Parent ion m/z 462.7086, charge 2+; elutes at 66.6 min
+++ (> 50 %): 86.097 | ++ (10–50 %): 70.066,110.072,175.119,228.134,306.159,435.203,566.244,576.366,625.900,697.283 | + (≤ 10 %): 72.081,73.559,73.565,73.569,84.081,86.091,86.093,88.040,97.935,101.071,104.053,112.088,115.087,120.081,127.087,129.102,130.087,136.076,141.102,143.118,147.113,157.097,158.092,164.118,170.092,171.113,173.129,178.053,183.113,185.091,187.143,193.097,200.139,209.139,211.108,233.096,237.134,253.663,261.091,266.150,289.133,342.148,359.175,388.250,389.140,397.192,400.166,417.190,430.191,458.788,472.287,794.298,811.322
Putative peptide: LNMMEMR (confidence 99%)
Molecular formula: C36H65N11O11S3 | Calculated monoisotopic mass: 923.4027 Da | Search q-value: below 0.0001 | Neutral mass: 923.403 Da | Order not shown by the fragments: none
Fragment assignments:
y1: 175.119
y2: 306.159
y3: 435.203
y4: 566.244
y5: 697.283
y6: 811.322
b2: 228.134
b3: 359.175
y1-NH3: 158.092
y2-NH3: 289.133
y3-H2O: 417.190
y6-NH3: 794.298
b2-NH3: 211.108
b3-NH3: 342.148
a2: 200.139
internal ME-CO: 233.096
internal ME: 261.091
imm. L/I: 86.097
imm. M: 104.053
imm. R-NH3: 112.088

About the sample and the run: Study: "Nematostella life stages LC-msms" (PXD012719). The analysed material came from Nematostella vectensis. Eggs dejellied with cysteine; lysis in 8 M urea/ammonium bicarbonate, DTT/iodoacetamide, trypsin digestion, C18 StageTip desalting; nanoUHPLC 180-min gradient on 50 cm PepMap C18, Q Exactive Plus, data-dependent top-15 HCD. The enzyme used for digestion was trypsin. Fragmentation was done with HCD.